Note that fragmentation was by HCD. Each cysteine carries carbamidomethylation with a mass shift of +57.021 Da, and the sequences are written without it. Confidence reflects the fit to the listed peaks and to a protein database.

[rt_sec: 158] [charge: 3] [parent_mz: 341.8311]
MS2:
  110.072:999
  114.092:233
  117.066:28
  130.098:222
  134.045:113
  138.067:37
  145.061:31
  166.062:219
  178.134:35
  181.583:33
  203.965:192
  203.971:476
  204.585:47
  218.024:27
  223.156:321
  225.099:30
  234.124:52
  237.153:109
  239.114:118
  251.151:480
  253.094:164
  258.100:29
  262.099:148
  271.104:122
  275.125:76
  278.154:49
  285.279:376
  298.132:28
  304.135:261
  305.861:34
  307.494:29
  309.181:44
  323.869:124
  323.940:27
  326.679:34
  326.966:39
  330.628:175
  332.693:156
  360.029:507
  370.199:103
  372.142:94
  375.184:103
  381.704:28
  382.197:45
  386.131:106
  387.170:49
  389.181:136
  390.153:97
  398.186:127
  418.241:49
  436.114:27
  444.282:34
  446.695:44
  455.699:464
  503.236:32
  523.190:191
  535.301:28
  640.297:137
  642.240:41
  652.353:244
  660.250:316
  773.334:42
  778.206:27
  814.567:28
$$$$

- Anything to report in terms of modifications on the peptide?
  No, there is none to report.

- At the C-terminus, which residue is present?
  D, that is, aspartate.

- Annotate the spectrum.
  y1 +D	134.045
y2 +H	271.104
y3 +D	386.131
y4 +H	523.190
y4 2+	262.099
y5 +H	660.250
y5 2+	330.628
y6 +I	773.334
y6 2+	387.170
y7 2+ +H	455.699
y7 3+	304.135
b2 +IH	251.151
y2-H2O	253.094
y5-H2O	642.240
y7-H2O 2+	446.695
a2	223.156
HH internal	275.125
HHD internal	390.153
IHHD internal	503.236
H immonium	110.072

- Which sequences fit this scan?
  - IHIHHDHD, very high, 99%